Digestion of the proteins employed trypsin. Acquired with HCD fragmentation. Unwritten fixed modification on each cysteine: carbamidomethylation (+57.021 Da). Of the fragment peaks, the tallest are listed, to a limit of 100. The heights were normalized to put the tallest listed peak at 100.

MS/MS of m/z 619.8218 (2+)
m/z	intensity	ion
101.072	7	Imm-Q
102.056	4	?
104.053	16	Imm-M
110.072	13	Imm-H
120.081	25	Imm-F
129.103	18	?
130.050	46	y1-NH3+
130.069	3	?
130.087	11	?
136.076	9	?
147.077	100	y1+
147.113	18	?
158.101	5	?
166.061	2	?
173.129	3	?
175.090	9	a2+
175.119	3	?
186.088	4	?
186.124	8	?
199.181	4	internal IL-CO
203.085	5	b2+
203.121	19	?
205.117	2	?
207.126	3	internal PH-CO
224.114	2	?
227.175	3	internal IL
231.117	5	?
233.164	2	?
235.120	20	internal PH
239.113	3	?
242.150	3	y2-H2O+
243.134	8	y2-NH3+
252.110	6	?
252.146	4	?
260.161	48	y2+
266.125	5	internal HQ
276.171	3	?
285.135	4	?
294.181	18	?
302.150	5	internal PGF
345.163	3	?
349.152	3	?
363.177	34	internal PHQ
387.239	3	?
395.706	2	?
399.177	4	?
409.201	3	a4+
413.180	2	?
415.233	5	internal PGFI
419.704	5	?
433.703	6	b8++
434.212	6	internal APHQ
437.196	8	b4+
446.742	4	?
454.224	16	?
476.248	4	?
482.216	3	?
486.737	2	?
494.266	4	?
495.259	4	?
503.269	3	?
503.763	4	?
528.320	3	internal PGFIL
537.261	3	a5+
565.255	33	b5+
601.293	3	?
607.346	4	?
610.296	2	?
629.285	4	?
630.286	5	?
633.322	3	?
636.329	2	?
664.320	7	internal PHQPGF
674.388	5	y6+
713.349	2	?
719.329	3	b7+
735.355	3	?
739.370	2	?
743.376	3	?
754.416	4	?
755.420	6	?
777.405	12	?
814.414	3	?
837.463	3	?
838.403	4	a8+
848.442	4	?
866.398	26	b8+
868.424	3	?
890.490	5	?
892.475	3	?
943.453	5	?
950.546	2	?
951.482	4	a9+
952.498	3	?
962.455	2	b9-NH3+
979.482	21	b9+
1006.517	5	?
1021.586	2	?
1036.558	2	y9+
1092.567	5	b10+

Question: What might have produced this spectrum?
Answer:
- MAPHQPGFILQ (prob. 0.99)
Probably co-isolated: MVNHFIAEFK, charge 2, m/z 618.32; its peaks: y1+ = 147.113 | b2+ = 231.117 | y2+ = 294.181 | b4+ = 482.216 | y5+ = 607.346 | b5+ = 629.285 | y6+ = 754.416